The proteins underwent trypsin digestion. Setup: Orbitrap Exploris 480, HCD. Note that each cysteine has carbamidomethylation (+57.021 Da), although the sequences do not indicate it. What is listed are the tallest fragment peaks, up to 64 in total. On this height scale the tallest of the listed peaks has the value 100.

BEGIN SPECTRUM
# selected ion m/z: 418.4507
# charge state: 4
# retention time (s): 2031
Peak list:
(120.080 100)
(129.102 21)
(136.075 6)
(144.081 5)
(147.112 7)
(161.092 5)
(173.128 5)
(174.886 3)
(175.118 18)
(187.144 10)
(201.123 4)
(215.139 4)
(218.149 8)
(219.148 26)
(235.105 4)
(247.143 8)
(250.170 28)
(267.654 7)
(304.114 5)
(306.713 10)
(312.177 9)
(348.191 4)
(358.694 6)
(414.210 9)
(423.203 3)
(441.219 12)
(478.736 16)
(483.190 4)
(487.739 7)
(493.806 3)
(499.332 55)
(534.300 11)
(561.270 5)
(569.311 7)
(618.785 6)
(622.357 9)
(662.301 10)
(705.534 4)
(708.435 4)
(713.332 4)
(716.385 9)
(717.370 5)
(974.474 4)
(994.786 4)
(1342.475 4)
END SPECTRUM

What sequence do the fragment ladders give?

Taking the precursor at m/z 418.4507 with its charge of 4+, we get a neutral mass of 1669.774 Da.

The y ladder begins at 19.018 (water plus a proton) and is read from the C-terminus:
y1 175.118: +156.100 = R
y2 312.177: +137.059 = H
y3 441.219: +129.042 = E
y4 569.311: +128.092 = K
y5 716.385: +147.074 = F
y7 974.474: +258.089 = a mass that would fit E + E
Step from the last y ion to MH+: 696.31 = residues not identified by this step

b series (read from the N-terminus; start 1.007, a proton):
b2 247.143: +246.136 = a gap (could be F + V, in either order)
b3 348.191: +101.048 = T

The complement of y 974.474 lies 349.12 from b 348.191: a gap (could be W + Y, in either order)

The steps fix [gap 246.136]T[gap 349.12][gap 258.089]FKEHR, where a mass stands for residues that they leave open.

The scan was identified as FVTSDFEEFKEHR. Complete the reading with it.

246.136: FV, 246.137 by calculation
349.12: SDF, 349.127 by calculation
258.089: EE, 258.085 by calculation
Its calculated mass is 1669.774 Da, and the precursor gives 1669.774.

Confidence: 0.99
Identified fragments:
120.080 → Imm-F
173.128 → VT-CO internal
175.118 → y1
201.123 → VT internal
219.148 → a2
247.143 → b2
304.114 → TSD internal
312.177 → y2
348.191 → b3
358.694 → y5++
414.210 → y6-H2O++
423.203 → y3-H2O
441.219 → y3
478.736 → y7-H2O++
487.739 → y7++
561.270 → y8++
569.311 → y4
618.785 → y9++
662.301 → y10++
716.385 → y5
974.474 → y7